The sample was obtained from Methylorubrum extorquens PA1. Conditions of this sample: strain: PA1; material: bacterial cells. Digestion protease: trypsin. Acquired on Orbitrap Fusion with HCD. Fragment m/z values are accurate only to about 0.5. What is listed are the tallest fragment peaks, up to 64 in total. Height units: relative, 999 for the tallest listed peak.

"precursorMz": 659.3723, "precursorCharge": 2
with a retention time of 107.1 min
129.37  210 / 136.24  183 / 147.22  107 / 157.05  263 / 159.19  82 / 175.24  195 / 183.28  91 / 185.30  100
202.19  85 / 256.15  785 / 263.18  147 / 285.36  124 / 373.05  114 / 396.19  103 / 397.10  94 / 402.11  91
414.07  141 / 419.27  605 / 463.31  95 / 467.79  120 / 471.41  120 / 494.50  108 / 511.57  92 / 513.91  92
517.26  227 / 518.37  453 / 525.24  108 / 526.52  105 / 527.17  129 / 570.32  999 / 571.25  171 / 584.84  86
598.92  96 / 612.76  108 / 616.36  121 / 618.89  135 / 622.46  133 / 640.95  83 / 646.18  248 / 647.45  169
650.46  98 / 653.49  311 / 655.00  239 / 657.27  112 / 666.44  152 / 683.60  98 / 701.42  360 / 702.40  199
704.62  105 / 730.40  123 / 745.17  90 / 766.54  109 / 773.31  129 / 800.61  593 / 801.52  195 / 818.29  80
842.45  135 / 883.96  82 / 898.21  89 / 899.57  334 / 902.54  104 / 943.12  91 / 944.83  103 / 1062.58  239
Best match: [Carbamyl]-LVYVVMPGGIAR (probable, 90%)
Modified residues: carbamylation on the N-terminus | Calculated monoisotopic mass: 1316.7275 Da | Matched intensity: 50%
Matched peaks: 136.24 is imm Y, 157.05 is b1, 175.24 is y1, 256.15 is b2, 419.27 is b3, 518.37 is b4, 570.32 is y6, 571.25 is y6 13C, 650.46 is prec-H2O 2+, 701.42 is y7, 702.40 is y7 13C, 730.40 is b6-H2O, 800.61 is y8, 801.52 is y8 13C, 899.57 is y9, 902.54 is b8, 1062.58 is y10